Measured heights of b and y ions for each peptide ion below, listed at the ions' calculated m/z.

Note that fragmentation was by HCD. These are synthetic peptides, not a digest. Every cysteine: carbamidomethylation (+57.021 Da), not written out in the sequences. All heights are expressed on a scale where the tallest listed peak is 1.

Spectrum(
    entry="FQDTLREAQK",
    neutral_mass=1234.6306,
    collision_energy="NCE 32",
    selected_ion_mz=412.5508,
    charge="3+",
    mz_values=[147.113,275.171,276.134,316.180,346.208,372.722,381.201,391.161,423.246,475.251,480.759,544.788,631.352,744.436,845.484,960.511],
    intensity_values=[0.38,0.07,0.15,0.03,0.07,0.05,0.03,0.03,0.30,0.05,1.00,0.61,0.07,0.04,0.07,0.07],
    label=["y1","y2","b2","y5^2","y3","y6^2","b6^2","b3","y7^2","y4","y8^2","y9^2","y5","y6","y7","y8"]
)

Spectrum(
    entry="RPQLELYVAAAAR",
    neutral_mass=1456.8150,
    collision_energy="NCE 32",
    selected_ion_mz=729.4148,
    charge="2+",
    mz_values=[175.119,246.156,254.161,317.193,450.751,459.267,495.304,500.285,535.803,571.322,624.346,651.364,721.399,737.430,834.483,900.494,963.526,999.562,1070.599,1076.610,1141.636,1204.668,1212.674,1283.711,1301.721],
    intensity_values=[0.28,0.02,0.04,0.02,0.05,0.02,0.02,0.13,0.16,0.08,0.06,0.05,1.00,0.03,0.10,0.09,0.04,0.07,0.06,0.05,0.06,0.04,0.07,0.15,0.25],
    label=["y1","y2","b2","y3","b7^2","y5","b4","b8^2","b9^2","b10^2","b5","y12^2","y7","b6","y8","b7","y9","b8","b9","y10","b10","y11","b11","b12","y12"]
)

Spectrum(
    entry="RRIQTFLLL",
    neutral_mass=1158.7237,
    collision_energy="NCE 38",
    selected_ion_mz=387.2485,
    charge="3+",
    mz_values=[132.102,157.108,245.186,277.680,328.204,401.738,426.294,458.280,655.400,802.468],
    intensity_values=[0.91,0.11,0.11,0.16,0.72,1.00,0.13,0.20,0.18,0.29],
    label=["y1","b2^2","y2","b4^2","b5^2","b6^2","b3","b7^2","b5","b6"]
)